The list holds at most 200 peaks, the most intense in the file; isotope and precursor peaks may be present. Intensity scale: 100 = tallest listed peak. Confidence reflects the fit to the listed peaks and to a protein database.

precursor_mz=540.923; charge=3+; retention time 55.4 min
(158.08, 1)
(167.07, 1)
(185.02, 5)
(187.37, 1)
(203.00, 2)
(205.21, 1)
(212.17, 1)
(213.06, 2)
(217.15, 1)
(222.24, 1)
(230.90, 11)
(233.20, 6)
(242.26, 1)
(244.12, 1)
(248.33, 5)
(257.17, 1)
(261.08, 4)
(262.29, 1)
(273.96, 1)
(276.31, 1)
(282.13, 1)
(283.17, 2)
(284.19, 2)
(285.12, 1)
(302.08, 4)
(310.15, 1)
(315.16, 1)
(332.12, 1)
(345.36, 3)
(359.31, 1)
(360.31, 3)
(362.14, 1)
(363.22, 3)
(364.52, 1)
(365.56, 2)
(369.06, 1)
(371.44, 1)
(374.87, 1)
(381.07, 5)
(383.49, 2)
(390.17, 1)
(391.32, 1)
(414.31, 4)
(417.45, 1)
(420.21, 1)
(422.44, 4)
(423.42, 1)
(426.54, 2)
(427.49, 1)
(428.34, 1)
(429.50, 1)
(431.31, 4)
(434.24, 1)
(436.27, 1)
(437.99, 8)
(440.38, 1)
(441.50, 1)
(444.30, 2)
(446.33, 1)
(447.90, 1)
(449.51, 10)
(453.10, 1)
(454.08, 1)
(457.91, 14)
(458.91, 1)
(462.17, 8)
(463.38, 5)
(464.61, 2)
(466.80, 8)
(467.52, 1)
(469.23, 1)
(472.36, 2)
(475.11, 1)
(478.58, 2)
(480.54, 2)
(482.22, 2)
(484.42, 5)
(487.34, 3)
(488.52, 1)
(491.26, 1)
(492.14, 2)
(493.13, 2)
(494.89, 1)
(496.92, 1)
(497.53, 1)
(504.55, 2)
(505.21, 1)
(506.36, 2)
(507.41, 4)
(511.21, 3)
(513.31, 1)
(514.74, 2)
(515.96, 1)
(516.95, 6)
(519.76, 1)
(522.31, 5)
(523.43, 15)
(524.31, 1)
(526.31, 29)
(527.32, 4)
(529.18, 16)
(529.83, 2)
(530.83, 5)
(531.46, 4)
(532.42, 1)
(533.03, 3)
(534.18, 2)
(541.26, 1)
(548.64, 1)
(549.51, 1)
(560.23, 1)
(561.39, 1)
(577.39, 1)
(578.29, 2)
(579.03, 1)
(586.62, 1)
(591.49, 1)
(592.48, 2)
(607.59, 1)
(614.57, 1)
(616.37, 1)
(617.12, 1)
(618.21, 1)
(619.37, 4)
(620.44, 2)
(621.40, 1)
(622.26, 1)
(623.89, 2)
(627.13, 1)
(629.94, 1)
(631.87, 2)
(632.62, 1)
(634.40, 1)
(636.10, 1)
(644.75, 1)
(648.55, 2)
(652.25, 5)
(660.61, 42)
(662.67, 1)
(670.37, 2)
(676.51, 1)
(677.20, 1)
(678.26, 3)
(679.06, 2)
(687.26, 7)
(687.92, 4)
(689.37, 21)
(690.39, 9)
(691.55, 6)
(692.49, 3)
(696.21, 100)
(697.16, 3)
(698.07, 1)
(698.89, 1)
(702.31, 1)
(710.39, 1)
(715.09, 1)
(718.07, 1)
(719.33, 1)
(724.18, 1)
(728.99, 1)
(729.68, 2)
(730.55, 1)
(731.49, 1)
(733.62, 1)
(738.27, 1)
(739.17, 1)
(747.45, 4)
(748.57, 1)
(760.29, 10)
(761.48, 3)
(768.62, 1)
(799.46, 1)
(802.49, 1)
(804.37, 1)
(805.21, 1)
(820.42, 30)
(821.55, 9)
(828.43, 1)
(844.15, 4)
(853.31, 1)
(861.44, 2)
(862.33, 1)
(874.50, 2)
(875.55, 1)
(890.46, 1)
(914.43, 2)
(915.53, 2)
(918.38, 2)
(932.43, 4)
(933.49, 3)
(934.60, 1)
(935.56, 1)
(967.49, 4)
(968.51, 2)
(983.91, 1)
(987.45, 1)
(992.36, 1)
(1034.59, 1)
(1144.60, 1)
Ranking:
* DDAGKFLNAYYDTK (prob. 99%)
Mods: none | Elemental formula: C73H105N17O25 | Theoretical neutral mass: 1619.7468 Da | Bonds covered: 10 of 13 | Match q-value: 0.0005 | Protein: Pyruvate, phosphate dikinase (SAMN02745229_00955, A0A1M5W8Z3) | Location: 784-797 | Observed mass: 1619.747 Da | Stretches of unproven order: F6-L7, T13-K14
What each peak is: 230.90 b2 | 248.33 y2 | 284.19 b3-H2O | 302.08 b3 | 363.22 y3 | 431.31 b8^2 | 437.99 y7^2 | 457.91 b9-H2O^2 | 466.80 b9^2 | 487.34 b5 | 488.52 b5 M+1 | 526.31 y4 | 527.32 y4 M+1 | 631.87 y10^2 | 660.61 y11^2 | 689.37 y5 | 690.39 y5 M+1 | 696.21 y12^2 | 747.45 b7 | 748.57 b7 M+1 | 760.29 y6 | 761.48 y6 M+1 | 932.43 b9 | 933.49 b9 M+1

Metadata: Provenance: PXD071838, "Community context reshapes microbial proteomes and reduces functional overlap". The peptides come from proteins digested with trypsin. Precursors were fragmented using CID. MS2 resolution: low (0.5 m/z tolerance).